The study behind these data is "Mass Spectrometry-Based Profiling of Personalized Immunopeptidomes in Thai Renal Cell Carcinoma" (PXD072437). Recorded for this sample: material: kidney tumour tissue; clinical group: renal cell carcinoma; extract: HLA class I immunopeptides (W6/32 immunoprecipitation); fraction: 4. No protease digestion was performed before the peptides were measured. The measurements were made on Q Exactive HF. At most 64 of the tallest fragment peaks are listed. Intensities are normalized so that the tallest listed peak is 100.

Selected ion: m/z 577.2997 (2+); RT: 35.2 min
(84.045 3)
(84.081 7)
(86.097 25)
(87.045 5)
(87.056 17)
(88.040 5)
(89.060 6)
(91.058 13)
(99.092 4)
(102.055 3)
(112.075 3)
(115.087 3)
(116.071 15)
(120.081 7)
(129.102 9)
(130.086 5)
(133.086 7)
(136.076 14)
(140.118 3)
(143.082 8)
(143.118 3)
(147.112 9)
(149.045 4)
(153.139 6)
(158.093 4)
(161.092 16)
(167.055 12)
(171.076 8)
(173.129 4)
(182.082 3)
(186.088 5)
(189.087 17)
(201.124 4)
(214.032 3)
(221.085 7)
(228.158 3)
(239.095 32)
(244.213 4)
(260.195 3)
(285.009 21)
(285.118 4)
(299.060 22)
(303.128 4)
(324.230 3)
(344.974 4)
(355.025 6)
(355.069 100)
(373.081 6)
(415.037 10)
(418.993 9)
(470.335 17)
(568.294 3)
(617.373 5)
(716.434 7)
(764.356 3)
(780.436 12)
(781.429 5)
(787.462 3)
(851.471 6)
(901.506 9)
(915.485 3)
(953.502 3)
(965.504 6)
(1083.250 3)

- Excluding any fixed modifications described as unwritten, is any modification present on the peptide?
  Yes. What should be reported: oxidation on M6.

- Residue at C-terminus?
  Lysine [K].

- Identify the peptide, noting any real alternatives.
  STNAYM(ox)PLLK
Chance of being right: 99%

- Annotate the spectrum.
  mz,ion
84.08,immonium K-NH3
86.10,immonium L/I
87.06,immonium N
129.10,y1-H2O+
130.09,y1-NH3+
136.08,immonium Y
147.11,y1+
161.09,a2+
171.08,b2-H2O+
189.09,b2+
260.20,y2+
285.12,b3-H2O+
303.13,b3+
324.23,int. PLL
470.34,y4+
568.29,precursor-H2O++
617.37,y5+
716.43,y6-CH4SO+
780.44,y6+
851.47,y7+
965.50,y8+